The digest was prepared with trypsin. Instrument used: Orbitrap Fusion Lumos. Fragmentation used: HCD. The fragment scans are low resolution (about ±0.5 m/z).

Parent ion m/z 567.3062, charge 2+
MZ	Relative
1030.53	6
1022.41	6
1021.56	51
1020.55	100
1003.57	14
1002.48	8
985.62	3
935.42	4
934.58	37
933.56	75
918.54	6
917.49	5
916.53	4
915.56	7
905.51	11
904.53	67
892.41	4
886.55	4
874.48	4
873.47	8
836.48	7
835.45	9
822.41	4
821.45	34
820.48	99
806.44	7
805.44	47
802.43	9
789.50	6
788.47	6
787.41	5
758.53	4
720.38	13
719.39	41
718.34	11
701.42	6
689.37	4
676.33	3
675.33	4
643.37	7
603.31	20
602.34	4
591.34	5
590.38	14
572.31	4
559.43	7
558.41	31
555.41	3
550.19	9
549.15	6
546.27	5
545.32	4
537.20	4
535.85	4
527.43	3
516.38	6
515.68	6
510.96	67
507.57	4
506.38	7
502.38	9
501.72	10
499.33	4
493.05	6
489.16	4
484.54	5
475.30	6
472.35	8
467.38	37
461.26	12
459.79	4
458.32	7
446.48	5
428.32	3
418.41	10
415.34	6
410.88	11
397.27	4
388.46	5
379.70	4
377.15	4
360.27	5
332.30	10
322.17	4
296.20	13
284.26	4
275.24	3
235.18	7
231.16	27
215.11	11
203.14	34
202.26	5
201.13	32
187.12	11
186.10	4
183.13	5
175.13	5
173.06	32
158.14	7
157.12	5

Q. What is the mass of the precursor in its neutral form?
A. In daltons, 1132.598, from (m/z − 1.00728) × 2.

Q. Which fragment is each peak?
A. 275.24 is y(2); 332.30 is y(3); 461.26 is y(4); 590.38 is y(5); 719.39 is y(6); 820.48 is y(7); 410.88 is y(7)²⁺; 933.56 is y(8); 467.38 is y(8)²⁺; 1020.55 is y(9); 510.96 is y(9)²⁺; 201.13 is b(2); 415.34 is b(4); 802.43 is b(7); 572.31 is y(5)-H2O; 701.42 is y(6)-H2O; 915.56 is y(8)-H2O; 1002.48 is y(9)-H2O; 1003.57 is y(9)-NH3; 183.13 is b(2)-H2O; 296.20 is b(3)-H2O; 397.27 is b(4)-H2O; 173.06 is a(2); 516.38 is a(5); 558.41 is parent-H2O²⁺; 591.34 is y(5)+i; 720.38 is y(6)+i; 821.45 is y(7)+i; 934.58 is y(8)+i; 1021.56 is y(9)+i

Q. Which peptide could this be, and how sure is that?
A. ISLTEEEGKK
How sure: 0.99